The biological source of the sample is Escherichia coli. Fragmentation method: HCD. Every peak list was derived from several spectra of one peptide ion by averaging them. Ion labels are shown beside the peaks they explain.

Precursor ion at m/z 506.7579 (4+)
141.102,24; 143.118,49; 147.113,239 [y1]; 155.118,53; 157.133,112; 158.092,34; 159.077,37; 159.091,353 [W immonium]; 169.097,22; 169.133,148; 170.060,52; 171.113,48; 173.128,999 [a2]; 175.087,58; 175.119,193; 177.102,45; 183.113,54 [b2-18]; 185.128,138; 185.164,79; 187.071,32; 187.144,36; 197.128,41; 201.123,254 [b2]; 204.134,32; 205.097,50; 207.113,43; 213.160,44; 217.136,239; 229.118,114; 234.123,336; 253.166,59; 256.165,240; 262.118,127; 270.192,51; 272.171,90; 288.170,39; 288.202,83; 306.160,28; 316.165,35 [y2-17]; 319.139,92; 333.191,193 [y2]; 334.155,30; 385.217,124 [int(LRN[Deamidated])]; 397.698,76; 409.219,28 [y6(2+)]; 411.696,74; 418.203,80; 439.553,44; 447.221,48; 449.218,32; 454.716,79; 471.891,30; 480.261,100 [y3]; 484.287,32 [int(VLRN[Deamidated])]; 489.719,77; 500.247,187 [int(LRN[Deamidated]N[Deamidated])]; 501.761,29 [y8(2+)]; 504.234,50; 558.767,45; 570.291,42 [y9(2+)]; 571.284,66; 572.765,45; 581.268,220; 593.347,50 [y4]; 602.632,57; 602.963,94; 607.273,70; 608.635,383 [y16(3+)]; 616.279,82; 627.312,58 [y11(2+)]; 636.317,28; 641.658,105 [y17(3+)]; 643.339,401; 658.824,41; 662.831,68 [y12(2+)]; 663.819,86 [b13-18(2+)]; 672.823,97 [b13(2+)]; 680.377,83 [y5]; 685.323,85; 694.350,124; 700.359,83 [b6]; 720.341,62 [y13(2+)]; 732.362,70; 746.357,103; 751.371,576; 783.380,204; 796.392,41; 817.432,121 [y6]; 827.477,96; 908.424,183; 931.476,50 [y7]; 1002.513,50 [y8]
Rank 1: TVLRN[Deamidated]N[Deamidated]AGGHANHSLFWK 98%
Mods: deamidation on N5 and deamidation on N6; Molecular formula: C90H134N28O26; Calculated mass: 2023.0024 Da; Share of listed intensity explained: 39%; Bond coverage: 14 of 17; Protein: Superoxide dismutase [Mn] (sodA, P00448); Residues: 70-87; Taxon: Escherichia coli